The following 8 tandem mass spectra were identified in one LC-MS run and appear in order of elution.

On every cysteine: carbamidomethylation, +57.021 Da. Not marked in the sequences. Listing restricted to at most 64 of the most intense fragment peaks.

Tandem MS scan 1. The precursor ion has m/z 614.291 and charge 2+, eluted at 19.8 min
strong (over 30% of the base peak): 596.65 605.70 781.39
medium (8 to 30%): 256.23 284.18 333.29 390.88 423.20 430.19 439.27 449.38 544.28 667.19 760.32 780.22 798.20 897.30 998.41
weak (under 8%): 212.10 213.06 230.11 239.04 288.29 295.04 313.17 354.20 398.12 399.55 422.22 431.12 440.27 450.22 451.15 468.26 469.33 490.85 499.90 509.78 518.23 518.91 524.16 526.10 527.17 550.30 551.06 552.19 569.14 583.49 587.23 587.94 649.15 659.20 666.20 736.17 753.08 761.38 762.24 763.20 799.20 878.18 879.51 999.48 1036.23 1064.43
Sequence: QTTHTDNPWK
Reliability: 99%
Lower-ranked matches: n/a
Monoisotopic mass: 1226.5680 Da; Bonds covered: 7 of 9; Measured neutral mass: 1226.567 Da; Stretches of unproven order: Q1-T2, W9-K10
Peaks accounted for: 333.29: y2 +WK | 430.19: y3 +P | 544.28: y4 +N | 659.20: y5 +D | 760.32: y6 +T | 897.30: y7 +H | 449.38: y7++ | 998.41: y8 +T | 230.11: b2 +QT | 468.26: b4 +TH | 569.14: b5 +T | 798.20: b7 +DN | 527.17: y4-NH3 | 879.51: y7-H2O | 212.10: b2-H2O | 313.17: b3-H2O | 451.15: b4-NH3 | 552.19: b5-NH3 | 666.20: b6-H2O | 667.19: b6-NH3 | 780.22: b7-H2O | 781.39: b7-NH3 | 1064.43: b9-NH3 | 605.70: parent-H2O++ | 431.12: y3 13C | 469.33: b4 13C | 761.38: y6 13C | 799.20: b7 13C | 999.48: y8 13C

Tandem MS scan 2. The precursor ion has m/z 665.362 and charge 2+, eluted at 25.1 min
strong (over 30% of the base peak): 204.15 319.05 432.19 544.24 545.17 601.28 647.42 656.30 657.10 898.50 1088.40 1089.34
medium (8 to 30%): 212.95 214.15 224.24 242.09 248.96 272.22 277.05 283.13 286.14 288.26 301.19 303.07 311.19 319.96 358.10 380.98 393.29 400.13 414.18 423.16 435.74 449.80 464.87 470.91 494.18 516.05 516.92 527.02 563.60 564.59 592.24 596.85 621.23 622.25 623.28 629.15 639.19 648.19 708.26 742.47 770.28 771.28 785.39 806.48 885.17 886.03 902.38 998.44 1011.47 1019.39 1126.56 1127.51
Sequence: KIGEGHYILDGK
Reliability: 99%
Lower-ranked matches: n/a
Monoisotopic mass: 1328.7089 Da; Bonds covered: 9 of 11; Measured neutral mass: 1328.709 Da; Stretches of unproven order: G3-E4, G11-K12
Peaks accounted for: 204.15: y2 +GK | 319.05: y3 +D | 432.19: y4 +L | 545.17: y5 +I | 708.26: y6 +Y | 423.16: y7++ +H | 902.38: y8 +G | 1088.40: y10 +GE | 601.28: y11++ +I | 242.09: b2 +KI | 622.25: b6 | 785.39: b7 +Y | 898.50: b8 +I | 1011.47: b9 +L | 1126.56: b10 +D | 224.24: b2-H2O | 214.15: a2 | 400.13: a4 | 414.18: y4-H2O or y7-H2O++ | 656.30: parent-H2O++ | 657.10: parent-NH3++ | 623.28: b6 13C | 1089.34: y10 13C | 1127.51: b10 13C

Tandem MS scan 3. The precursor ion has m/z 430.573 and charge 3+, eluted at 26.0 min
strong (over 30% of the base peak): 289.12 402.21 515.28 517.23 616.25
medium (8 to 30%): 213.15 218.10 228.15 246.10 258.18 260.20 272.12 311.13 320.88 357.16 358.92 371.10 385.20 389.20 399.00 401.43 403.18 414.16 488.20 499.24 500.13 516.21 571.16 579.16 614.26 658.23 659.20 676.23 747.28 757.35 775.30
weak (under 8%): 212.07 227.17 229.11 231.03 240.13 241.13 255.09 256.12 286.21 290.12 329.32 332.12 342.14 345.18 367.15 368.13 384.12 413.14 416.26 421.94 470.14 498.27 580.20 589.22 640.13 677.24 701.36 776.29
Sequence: KETETSVLLNR
Reliability: 99%
Lower-ranked matches: n/a
Monoisotopic mass: 1288.6987 Da; Bonds covered: 7 of 10; Measured neutral mass: 1288.697 Da; Stretches of unproven order: K1-E2, T3-E4, N10-R11
Peaks accounted for: 289.12: y2 +NR | 402.21: y3 +L | 515.28: y4 +L | 614.26: y5 +V | 701.36: y6 +S | 517.23: y9++ +TET | 488.20: b4 | 589.22: b5 +T | 676.23: b6 +S | 775.30: b7 +V | 272.12: y2-NH3 | 385.20: y3-NH3 | 498.27: y4-NH3 | 240.13: b2-H2O | 470.14: b4-H2O | 658.23: b6-H2O | 757.35: b7-H2O | 258.18: b2 or y4++ | 403.18: y3 13C | 516.21: y4 13C | 659.20: b6-H2O 13C | 677.24: b6 13C | 776.29: b7 13C

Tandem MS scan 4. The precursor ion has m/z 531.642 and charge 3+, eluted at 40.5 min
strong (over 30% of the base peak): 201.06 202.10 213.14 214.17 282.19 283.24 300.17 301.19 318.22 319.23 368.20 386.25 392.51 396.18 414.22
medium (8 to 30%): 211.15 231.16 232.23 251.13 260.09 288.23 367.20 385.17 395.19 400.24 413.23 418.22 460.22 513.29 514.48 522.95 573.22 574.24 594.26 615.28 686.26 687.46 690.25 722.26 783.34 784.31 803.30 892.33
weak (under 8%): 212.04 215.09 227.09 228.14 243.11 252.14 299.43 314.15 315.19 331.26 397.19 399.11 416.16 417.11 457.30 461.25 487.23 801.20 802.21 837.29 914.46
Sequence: TNIGHLSLAAGAAGVIK
Reliability: 90%
Lower-ranked matches: n/a
Monoisotopic mass: 1591.9046 Da; Bonds covered: 7 of 16; Measured neutral mass: 1591.904 Da; Stretches of unproven order: T1-N2, I3-G4, H5-A9, G11-A12, G14-V15, I16-K17
Peaks accounted for: 260.09: y2 +IK | 416.16: y4 +GV | 487.23: y5 +A | 615.28: y7 +GA | 686.26: y8 +A | 460.22: y15+++ | 386.25: b4 | 243.11: y2-NH3 | 399.11: y4-NH3 | 368.20: b4-H2O | 301.19: a3

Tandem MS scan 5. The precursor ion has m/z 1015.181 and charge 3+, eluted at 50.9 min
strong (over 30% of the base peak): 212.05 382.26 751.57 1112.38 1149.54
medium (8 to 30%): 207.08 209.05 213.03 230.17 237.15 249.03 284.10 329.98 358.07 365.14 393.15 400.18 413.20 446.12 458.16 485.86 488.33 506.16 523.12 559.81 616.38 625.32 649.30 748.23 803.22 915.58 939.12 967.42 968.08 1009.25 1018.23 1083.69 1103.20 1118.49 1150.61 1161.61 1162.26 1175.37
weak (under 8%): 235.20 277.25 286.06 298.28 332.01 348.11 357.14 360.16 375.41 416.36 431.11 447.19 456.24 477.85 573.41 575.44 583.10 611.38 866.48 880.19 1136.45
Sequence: GTAYITDVGMTGPYDGILGMDRETIIKR
Reliability: 90%
Lower-ranked matches: n/a
Monoisotopic mass: 3042.5154 Da; Bonds covered: 10 of 27; Measured neutral mass: 3042.521 Da; Stretches of unproven order: G1-A3, T6-V8, G12-D15, G16-D21, R22-I25, I26-R28
Peaks accounted for: 416.36: y3 +IKR | 915.58: y7 | 751.57: y13++ | 967.42: y17++ | 1018.23: y18++ +T | 1083.69: y19++ +M | 1112.38: y20++ +G | 230.17: b3 +GTA | 393.15: b4 +Y | 506.16: b5 +I | 1103.20: y20-H2O++ | 212.05: b3-H2O | 1149.54: b12-H2O | 365.14: a4 | 939.12: y16++ or y25+++ | 1161.61: y9 or y21++ | 1150.61: b12-H2O 13C

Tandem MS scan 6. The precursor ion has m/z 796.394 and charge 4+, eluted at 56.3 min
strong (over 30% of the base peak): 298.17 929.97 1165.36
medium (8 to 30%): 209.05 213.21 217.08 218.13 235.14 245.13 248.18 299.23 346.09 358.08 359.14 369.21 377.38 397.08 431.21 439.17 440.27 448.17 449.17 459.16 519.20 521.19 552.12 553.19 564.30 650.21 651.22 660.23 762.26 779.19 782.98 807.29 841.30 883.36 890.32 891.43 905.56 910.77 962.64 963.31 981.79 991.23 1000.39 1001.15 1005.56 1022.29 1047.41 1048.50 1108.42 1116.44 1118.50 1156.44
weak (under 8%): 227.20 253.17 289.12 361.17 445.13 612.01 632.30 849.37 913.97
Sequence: AILVGCQLPHITDEHFENSMEELASLTK
Reliability: 99%
Lower-ranked matches: n/a
Monoisotopic mass: 3181.5424 Da; Bonds covered: 11 of 27; Measured neutral mass: 3181.547 Da; Stretches of unproven order: A1-I2, V4-P9, I11-N18, S19-M20, T27-K28
Peaks accounted for: 248.18: y2 +TK | 361.17: y3 +L | 448.17: y4 +S | 519.20: y5 +A | 632.30: y6 +L | 890.32: y8 +EE | 1108.42: y10 +SM | 1047.41: y18++ | 1116.44: y19++ +H | 962.64: y25+++ | 1000.39: y26+++ +L | 298.17: b3 +AIL | 369.21: a4 | 891.43: y8 13C

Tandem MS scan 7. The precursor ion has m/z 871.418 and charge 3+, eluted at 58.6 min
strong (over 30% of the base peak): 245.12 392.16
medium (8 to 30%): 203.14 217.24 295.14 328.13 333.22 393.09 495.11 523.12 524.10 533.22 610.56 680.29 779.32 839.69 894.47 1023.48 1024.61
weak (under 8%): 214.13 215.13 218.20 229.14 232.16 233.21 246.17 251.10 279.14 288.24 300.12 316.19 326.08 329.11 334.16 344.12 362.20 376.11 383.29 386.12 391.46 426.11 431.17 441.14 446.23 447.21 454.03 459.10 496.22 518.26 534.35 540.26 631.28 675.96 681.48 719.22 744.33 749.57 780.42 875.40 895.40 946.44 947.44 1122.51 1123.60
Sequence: IWSAACSTGEEPYTLAMLLDQQK
Reliability: 90%
Lower-ranked matches: n/a
Monoisotopic mass: 2611.2298 Da; Bonds covered: 7 of 22; Measured neutral mass: 2611.232 Da; Stretches of unproven order: I1-W2, S3-G9, E10-L15, D20-K23
Peaks accounted for: 518.26: y4 | 631.28: y5 +L | 744.33: y6 +L | 875.40: y7 +M | 946.44: y8 +A | 839.69: y14++ | 300.12: b2 +IW | 947.44: y8 13C

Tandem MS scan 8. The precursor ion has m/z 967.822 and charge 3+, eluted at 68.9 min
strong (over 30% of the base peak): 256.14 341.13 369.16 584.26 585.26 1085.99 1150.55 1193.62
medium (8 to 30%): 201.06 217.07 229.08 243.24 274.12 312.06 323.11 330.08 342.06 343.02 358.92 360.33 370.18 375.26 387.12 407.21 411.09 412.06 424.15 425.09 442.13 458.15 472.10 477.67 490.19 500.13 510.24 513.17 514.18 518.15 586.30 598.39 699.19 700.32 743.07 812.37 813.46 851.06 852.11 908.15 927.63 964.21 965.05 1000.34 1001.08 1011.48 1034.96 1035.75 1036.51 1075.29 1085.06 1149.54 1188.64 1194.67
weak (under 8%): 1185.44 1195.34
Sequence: EGSIMSEVAAIISEHCLFDLDAPIKR
Reliability: 99%
Lower-ranked matches: n/a
Monoisotopic mass: 2900.4412 Da; Bonds covered: 13 of 25; Measured neutral mass: 2900.444 Da; Stretches of unproven order: E1-S3, S13-E14, H15-F18, L20-D21, P23-R26
Peaks accounted for: 513.17: y4 | 584.26: y5 +A | 812.37: y7 +LD | 927.63: y8 +D | 743.07: y12++ | 851.06: y14++ +SE | 964.21: y16++ +II | 1034.96: y18++ +AA | 1085.06: y19++ +V | 1149.54: y20++ +E | 274.12: b3 +EGS | 387.12: b4 +I | 518.15: b5 +M | 1195.34: b22++ | 256.14: b3-H2O | 369.16: b4-H2O | 500.13: b5-H2O | 1036.51: b19-H2O++ | 1150.55: b21-H2O++ | 370.18: b4-H2O 13C | 813.46: y7 13C

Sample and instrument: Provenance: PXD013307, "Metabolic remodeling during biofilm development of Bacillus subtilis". Sample organism: Bacillus subtilis subsp. subtilis NCIB 3610 = ATCC 6051 = DSM 10. Cell pellets lysed in 6 M guanidine HCl with heating, methanol precipitation, reduction/alkylation (TCEP/CAA) in urea, overnight trypsin digestion, Strata-X desalting; peptides analysed by nanoLC-MS/MS on Orbitrap instruments. Digestion of the proteins employed trypsin. Fragmentation type: HCD. The fragment scans are low resolution (about ±0.5 m/z).